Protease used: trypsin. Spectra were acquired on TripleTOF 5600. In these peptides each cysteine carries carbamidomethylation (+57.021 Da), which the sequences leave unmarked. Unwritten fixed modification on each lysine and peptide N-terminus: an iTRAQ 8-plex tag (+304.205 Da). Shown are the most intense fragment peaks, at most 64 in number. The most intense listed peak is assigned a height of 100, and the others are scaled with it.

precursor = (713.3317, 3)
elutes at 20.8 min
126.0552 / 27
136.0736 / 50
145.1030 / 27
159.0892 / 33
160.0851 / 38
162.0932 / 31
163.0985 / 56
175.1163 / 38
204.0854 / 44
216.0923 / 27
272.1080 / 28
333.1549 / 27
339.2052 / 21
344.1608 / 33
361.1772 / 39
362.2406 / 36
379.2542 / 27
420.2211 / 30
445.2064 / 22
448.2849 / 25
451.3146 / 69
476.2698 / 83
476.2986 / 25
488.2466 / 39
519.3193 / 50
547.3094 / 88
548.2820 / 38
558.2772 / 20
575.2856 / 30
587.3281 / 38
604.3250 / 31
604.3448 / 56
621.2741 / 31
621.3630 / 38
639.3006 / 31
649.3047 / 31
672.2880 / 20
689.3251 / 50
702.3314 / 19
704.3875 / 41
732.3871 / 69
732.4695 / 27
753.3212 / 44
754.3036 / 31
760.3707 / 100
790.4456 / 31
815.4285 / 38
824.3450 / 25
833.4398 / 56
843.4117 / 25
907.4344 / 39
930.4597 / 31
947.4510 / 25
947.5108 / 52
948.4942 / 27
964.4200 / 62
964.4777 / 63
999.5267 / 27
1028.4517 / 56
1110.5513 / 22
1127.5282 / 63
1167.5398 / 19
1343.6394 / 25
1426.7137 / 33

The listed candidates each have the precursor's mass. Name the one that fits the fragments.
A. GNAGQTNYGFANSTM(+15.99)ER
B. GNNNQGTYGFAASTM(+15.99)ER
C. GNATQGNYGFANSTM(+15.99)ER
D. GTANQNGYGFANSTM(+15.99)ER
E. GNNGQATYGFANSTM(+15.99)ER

Candidate A.

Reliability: 99%
Fragment ions: 547.3094 -> b3; 476.2698 -> b2; 732.3871 -> b5; 604.3448 -> b4; 833.4398 -> b6; 1028.4517 -> y9; 136.0736 -> immonium Y; 519.3193 -> a3; 753.3212 -> y6; 488.2466 -> y4-CH4SO; 815.4285 -> b6-H2O; 175.1163 -> y1; 362.2406 -> b1; 621.2741 -> y5-H2O; 930.4597 -> b7-NH3; 333.1549 -> int(FAN); 448.2849 -> a2; 824.3450 -> y7; 1110.5513 -> b8